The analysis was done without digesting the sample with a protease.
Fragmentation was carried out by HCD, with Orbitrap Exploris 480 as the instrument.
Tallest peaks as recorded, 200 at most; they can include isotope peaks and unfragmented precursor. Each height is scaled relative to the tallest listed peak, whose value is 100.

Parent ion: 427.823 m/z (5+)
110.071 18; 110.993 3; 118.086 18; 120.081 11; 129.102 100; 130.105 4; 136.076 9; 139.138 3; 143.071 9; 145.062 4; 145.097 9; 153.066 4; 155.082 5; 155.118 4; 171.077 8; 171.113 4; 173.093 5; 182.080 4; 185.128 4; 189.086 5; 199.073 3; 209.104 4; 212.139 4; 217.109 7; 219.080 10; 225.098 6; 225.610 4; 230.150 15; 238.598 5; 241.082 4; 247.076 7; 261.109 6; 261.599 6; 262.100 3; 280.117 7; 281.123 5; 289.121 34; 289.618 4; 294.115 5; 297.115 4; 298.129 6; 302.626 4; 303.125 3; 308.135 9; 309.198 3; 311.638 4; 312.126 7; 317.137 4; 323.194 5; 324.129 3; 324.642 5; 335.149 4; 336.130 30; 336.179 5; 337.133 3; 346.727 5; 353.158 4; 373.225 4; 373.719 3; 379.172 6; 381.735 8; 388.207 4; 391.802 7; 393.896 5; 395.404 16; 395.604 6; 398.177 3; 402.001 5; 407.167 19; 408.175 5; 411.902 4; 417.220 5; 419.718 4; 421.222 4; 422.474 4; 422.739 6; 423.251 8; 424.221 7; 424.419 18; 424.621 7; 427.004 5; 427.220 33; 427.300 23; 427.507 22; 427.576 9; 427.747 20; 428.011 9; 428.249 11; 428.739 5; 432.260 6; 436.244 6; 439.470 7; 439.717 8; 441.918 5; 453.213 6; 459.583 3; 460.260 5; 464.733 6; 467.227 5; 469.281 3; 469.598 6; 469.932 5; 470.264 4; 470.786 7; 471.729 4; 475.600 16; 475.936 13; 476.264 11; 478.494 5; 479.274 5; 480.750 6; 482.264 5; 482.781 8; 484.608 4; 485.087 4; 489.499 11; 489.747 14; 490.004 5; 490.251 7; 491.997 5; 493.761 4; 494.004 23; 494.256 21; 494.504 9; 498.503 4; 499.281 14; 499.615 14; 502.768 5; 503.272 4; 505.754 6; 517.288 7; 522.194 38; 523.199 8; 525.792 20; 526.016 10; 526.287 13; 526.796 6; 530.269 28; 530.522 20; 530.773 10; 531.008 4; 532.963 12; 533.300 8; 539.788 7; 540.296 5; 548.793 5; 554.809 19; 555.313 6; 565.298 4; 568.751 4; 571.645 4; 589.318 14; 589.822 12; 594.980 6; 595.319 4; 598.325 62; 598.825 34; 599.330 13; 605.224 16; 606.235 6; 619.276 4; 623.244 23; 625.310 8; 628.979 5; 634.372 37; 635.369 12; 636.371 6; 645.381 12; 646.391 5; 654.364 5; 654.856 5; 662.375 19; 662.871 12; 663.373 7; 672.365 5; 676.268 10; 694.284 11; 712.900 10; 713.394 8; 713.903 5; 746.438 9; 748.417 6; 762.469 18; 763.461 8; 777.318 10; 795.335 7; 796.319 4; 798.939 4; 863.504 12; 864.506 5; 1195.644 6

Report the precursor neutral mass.
The m/z less the proton mass (1.00728), all multiplied by 5, is 2134.079 Da.

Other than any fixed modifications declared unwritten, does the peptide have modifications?
Modifications to report: none.

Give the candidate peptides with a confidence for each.
QSHADTATKSGSTTKNRFVV - very high

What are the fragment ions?
110.071 [imm H], 118.086 [y1], 120.081 [imm F], 145.062 [internal SG], 145.097 [internal TA-CO], 155.082 [internal TA-H2O], 171.077 [internal ST-H2O], 173.093 [internal TA], 189.086 [internal ST], 199.073 [b2-NH3], 209.104 [internal HA], 212.139 [internal TK-H2O], 225.098 [internal SH], 230.150 [internal TK], 261.109 [b5-H2O^2+], 261.599 [b5-NH3^2+], 262.100 [b5-NH3^2+ 13C], 311.638 [b6-H2O^2+], 312.126 [b6-NH3^2+], 324.129 [internal HAD], 335.149 [b3-H2O], 336.130 [b3-NH3], 337.133 [b3-NH3 13C], 353.158 [b3], 373.225 [y6-NH3^2+], 381.735 [y6^2+], 407.167 [b4-NH3], 423.251 [y7-H2O^2+], 424.221 [parent-H2O^5+], 424.419 [parent-NH3^5+], 424.621 [parent-NH3^5+ 13C], 432.260 [y7^2+], 441.918 [y12^3+], 475.600 [y13^3+], 475.936 [y13^3+ 13C], 482.781 [y8^2+], 499.281 [y14^3+], 499.615 [y14^3+ 13C], 517.288 [y9-H2O^2+], 522.194 [b5-NH3], 523.199 [b5-NH3 13C], 532.963 [y15^3+], 533.300 [y15^3+ 13C], 554.809 [y10^2+], 555.313 [y10^2+ 13C], 589.318 [y11-H2O^2+], 589.822 [y11-H2O^2+ 13C], 594.980 [y17^3+], 595.319 [y17^3+ 13C], 598.325 [y11^2+], 598.825 [y11^2+ 13C], 599.330 [y11^2+ 13C2], 623.244 [b6-NH3], 634.372 [y5], 662.375 [y12^2+], 662.871 [y12^2+ 13C], 663.373 [y12^2+ 13C2], 694.284 [b7-NH3], 712.900 [y13^2+], 748.417 [y14^2+], 762.469 [y6], 795.335 [b8-NH3], 798.939 [y15^2+], 863.504 [y7], 864.506 [y7 13C], 1195.644 [y11]

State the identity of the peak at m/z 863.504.
That peak, m/z 863.504, is y7: the last 7 residues (TKNRFVV), charge 1+.